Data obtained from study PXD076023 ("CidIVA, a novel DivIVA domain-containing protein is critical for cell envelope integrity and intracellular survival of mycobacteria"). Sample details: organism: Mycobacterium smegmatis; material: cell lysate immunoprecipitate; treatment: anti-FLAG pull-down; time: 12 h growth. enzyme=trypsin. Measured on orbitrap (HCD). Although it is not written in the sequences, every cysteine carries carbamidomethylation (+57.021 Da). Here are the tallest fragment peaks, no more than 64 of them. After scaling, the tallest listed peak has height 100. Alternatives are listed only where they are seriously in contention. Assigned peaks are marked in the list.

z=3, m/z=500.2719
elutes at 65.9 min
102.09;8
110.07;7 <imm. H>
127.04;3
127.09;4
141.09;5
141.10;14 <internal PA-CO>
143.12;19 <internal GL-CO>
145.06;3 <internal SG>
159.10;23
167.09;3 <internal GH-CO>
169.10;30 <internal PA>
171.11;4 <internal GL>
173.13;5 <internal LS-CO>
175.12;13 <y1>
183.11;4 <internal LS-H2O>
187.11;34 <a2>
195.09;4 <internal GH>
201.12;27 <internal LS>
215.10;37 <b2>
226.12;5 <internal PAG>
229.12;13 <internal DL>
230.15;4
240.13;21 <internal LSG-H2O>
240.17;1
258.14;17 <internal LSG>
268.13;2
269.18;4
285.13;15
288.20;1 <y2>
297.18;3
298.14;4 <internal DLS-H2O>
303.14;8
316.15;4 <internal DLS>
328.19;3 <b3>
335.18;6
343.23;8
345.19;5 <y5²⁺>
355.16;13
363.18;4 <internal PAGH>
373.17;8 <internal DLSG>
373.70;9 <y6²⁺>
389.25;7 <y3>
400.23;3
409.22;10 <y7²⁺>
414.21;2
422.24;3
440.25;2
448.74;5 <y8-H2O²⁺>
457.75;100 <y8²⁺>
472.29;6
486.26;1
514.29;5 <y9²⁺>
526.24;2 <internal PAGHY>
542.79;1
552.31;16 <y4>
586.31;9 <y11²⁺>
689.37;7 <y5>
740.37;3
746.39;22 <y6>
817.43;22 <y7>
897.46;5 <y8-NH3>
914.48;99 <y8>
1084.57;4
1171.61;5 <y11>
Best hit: VDLSGLPAGHYTLR
Probability correct: 99%
Molecular formula: C67H107N19O20; Calculated monoisotopic mass: 1497.7940 Da; Precursor error: -0.1 ppm; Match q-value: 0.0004; Neutral mass: 1497.794 Da